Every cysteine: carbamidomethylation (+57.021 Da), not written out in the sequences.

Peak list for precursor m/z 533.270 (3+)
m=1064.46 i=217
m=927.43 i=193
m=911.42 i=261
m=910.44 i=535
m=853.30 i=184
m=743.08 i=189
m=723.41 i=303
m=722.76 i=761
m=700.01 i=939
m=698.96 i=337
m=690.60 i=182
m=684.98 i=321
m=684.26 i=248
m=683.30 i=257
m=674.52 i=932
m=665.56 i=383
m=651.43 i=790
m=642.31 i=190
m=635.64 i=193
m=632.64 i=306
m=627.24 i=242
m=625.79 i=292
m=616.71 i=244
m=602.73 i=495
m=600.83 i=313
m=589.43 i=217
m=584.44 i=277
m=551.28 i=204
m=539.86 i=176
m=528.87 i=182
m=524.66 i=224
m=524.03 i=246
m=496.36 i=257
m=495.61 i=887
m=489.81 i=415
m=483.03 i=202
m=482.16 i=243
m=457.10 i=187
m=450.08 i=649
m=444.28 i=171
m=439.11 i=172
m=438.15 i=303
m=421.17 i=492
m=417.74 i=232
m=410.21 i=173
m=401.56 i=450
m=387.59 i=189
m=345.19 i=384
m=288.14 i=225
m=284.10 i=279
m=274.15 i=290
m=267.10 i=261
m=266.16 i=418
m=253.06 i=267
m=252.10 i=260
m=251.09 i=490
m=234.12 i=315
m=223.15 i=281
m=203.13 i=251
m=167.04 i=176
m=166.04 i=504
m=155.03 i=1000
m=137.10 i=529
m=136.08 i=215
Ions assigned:
mz,ion
155.03,y1+ +K(+8.01)
284.10,y2+ +E
421.17,y3+ +H
683.30,y5+ +YV
853.30,y7+ +GI
910.44,y8+ +G
524.66,y9++ +H
616.71,y11++ +GQ
674.52,y12++ +D
450.08,y12+++
743.08,y13++ +H
495.61,y13+++
251.09,b2+ +IH
551.28,b5+ +DGQ
401.56,b8++ +HGG
539.86,b10++ +IY
589.43,b11++ +V
722.76,b13++ +HE
482.16,b13+++
137.10,y1-H2O+
223.15,a2+
136.08,Imm-Y
911.42,y8+ isotope
Sequences that fit:
#1 IHDGQHGGIYVHEK(+8.01): very high, 99%
Intensity explained: 44%
Cleavages seen: 12 of 13
Protein: F-box only protein 11 (FBXO11, Q86XK2)
Precursor neutral mass: 1596.788 Da
Order not fixed by the main ion series: G4-Q5

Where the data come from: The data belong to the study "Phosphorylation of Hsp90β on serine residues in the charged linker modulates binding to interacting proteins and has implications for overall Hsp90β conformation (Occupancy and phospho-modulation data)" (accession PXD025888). The sample analysed here came from Homo sapiens. The peptides were measured on Orbitrap Fusion. Low-resolution MS/MS; allow 0.5 m/z on fragment masses.